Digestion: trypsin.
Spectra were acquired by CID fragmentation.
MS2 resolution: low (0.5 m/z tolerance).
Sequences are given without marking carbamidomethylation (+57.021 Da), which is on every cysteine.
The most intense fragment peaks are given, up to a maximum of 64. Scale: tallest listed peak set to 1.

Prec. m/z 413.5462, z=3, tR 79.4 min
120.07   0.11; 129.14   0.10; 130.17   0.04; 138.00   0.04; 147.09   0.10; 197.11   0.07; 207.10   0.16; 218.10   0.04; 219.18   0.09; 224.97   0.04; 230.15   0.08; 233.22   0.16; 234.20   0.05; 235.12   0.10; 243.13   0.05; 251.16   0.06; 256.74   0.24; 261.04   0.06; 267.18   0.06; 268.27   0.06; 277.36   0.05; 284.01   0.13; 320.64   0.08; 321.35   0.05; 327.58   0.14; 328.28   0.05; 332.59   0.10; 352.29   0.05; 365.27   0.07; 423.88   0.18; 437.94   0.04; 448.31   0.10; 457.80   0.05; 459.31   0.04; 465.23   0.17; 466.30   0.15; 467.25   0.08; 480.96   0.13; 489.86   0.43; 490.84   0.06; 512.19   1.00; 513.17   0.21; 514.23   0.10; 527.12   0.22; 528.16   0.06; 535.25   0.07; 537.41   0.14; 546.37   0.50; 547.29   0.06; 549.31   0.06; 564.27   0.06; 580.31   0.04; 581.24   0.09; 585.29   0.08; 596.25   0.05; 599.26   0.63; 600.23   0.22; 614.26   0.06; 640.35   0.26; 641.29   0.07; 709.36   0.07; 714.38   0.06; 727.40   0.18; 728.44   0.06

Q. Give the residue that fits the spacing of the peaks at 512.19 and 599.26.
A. Gap of 87.07 observed, consistent with residue mass 87.03 for serine (S).

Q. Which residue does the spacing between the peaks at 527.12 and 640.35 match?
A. A residue mass of 113.08, that of leucine or isoleucine (L/I), matches the observed gap of 113.23.

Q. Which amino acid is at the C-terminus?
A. Lysine, written K.

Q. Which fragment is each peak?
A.
| m/z | ion |
|---|---|
| 147.09 | y1+ +K |
| 365.27 | y3+ +AM[Oxidation] |
| 512.19 | y4+ +F |
| 256.74 | y4++ |
| 599.26 | y5+ +S |
| 489.86 | y8++ +HEI |
| 546.37 | y9++ +L |
| 261.04 | b2+ +FL |
| 527.12 | b4+ +HE |
| 640.35 | b5+ +I |
| 320.64 | b5++ |
| 727.40 | b6+ +S |
| 129.14 | y1-H2O+ |
| 581.24 | y5-H2O+ |
| 243.13 | b2-H2O+ |
| 709.36 | b6-H2O+ |
| 233.22 | a2+ |
| 120.07 | F immonium |
| 513.17 | y4+ isotope |
| 528.16 | b4+ isotope |
| 600.23 | y5+ isotope |
| 641.29 | b5+ isotope |
| 728.44 | b6+ isotope |

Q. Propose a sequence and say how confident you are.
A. FLHEISFAM[Oxidation]K
P(correct): 99%

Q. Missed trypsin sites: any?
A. None.

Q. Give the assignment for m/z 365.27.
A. The peak at m/z 365.27 comes from y3+, that is, the last 3 residues (AMK), charge 1+.